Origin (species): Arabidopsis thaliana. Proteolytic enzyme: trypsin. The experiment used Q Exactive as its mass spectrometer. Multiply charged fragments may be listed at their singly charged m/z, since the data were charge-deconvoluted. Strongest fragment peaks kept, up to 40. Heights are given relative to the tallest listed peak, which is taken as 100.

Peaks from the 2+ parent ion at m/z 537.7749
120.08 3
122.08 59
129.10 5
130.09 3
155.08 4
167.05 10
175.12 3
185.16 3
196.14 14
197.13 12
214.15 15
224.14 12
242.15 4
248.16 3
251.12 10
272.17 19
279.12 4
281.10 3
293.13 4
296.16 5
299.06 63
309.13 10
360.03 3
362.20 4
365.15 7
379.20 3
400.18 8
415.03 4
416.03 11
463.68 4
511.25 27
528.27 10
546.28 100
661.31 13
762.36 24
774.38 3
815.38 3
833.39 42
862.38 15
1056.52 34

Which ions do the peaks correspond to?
[(129.10, "y1-H2O"), (130.09, "y1-NH3"), (214.15, "a2"), (224.14, "b2-H2O"), (242.15, "b2"), (248.16, "y2"), (296.16, "b3-NH3"), (362.20, "y3"), (400.18, "internal PSNT"), (511.25, "b5-H2O"), (528.27, "y5-H2O"), (546.28, "y5"), (661.31, "y6"), (762.36, "y7"), (815.38, "y8-H2O"), (833.39, "y8")]

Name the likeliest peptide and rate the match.
* QLATDPSNTK (confidence 0.99)

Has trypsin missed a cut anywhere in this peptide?
None were missed.

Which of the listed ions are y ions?
y2, y3, y5, y6, y7 and y8.

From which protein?
Protein ILITYHIA (ILA, F4I893), residues 2571 to 2580; number of other genes with the same peptide: 4.